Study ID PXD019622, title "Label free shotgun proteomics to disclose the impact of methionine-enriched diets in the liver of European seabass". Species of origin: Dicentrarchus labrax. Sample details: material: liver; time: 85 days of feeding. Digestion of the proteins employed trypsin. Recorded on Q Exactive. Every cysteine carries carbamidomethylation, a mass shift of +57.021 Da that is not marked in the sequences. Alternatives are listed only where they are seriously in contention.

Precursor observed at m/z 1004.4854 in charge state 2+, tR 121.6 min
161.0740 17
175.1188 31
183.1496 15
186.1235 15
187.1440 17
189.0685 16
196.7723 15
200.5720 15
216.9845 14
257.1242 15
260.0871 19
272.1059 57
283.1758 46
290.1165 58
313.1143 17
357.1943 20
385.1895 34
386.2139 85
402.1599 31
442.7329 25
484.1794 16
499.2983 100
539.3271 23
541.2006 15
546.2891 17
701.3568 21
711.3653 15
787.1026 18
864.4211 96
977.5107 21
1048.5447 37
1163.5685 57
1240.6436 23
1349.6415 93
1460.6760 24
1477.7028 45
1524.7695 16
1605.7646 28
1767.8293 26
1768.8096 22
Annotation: 175.1188 -> y1 | 386.2139 -> y3 | 499.2983 -> y4 | 701.3568 -> y6 | 864.4211 -> y7 | 977.5107 -> y8 | 1048.5447 -> y9 | 1163.5685 -> y10 | 1349.6415 -> y11 | 1477.7028 -> y12 | 1605.7646 -> y13 | 189.0685 -> b2 | 290.1165 -> b3 | 1460.6760 -> y12-NH3 | 272.1059 -> b3-H2O | 385.1895 -> b4-H2O | 161.0740 -> a2 | 257.1242 -> int QQ
Shortlist:
1) GMTIQQWDAIYSDLPNR (99%)
Molecular formula: C88H134N24O28S
Calculated monoisotopic mass: 2006.9520 Da
Cleavages seen: 13 of 16
Order taken from the database: G1-M2, S12-D13, P15-N16